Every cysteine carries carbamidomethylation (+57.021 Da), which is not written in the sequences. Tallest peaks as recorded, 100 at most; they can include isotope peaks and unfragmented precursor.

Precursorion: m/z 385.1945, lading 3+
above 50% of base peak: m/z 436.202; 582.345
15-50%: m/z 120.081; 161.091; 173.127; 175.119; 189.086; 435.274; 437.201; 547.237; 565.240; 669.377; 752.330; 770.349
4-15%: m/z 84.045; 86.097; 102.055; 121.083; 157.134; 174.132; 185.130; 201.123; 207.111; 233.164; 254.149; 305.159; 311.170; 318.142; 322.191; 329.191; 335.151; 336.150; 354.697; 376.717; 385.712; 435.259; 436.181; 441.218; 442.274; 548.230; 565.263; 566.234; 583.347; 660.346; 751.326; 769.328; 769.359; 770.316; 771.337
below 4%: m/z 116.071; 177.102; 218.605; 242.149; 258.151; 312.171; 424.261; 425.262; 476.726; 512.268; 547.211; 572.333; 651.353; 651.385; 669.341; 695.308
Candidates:
1. ALSIGFETCR (confidence 99%)
Modifications: only the fixed ones; Molecular formula: C49H80N14O16S; Precursor mass error: +1.7 ppm; Intensity explained: 33%; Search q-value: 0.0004; Measured neutral mass: 1152.562 Da
Identified fragments: 84.045 [imm. E-H2O], 86.097 [imm. L/I], 102.055 [imm. E], 120.081 [imm. F], 121.083 [imm. F isotope], 157.134 [a2], 175.119 [y1], 185.130 [b2], 218.605 [y3++], 254.149 [b3-H2O], 335.151 [y2], 424.261 [b5-H2O], 436.202 [y3], 442.274 [b5], 476.726 [y8-NH3++], 547.237 [y4-H2O], 565.240 [y4], 751.326 [y6-H2O], 769.328 [y6]

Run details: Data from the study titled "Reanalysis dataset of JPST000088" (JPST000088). The sample derives from Homo sapiens. Protease for the digest: trypsin. Measured on TripleTOF 5600.